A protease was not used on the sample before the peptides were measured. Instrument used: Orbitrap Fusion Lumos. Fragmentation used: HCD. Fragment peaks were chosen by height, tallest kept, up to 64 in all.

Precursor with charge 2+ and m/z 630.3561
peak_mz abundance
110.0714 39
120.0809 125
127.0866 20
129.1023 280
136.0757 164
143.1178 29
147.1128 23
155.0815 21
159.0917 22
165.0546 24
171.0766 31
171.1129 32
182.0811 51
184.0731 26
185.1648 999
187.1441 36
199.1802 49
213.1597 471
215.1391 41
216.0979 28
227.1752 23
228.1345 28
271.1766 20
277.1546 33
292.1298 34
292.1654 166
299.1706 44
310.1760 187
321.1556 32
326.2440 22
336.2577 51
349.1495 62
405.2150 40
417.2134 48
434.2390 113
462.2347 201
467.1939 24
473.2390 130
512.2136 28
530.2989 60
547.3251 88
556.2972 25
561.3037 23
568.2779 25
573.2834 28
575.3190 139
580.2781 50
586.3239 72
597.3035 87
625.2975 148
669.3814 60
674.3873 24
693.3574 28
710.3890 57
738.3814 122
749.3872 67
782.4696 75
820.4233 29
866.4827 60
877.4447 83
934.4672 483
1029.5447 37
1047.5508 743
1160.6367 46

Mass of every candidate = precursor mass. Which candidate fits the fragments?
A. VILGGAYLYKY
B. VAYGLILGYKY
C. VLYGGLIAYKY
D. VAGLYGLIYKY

Choice A, VILGGAYLYKY.

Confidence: 0.99
Fragment annotation: 136.0757 -> imm Y | 143.1178 -> internal-LG-CO | 171.1129 -> internal-LG | 182.0811 -> y1 | 185.1648 -> a2 | 199.1802 -> internal-IL-CO | 213.1597 -> b2 | 227.1752 -> internal-IL | 228.1345 -> internal-LGG | 277.1546 -> internal-YL | 292.1298 -> internal-GAY | 292.1654 -> y2-H2O | 299.1706 -> internal-LGGA | 310.1760 -> y2 | 326.2440 -> b3 | 349.1495 -> internal-GGAY | 405.2150 -> internal-GAYL | 473.2390 -> y3 | 586.3239 -> y4 | 674.3873 -> b7 | 749.3872 -> y5 | 820.4233 -> y6 | 877.4447 -> y7 | 934.4672 -> y8 | 1047.5508 -> y9 | 1160.6367 -> y10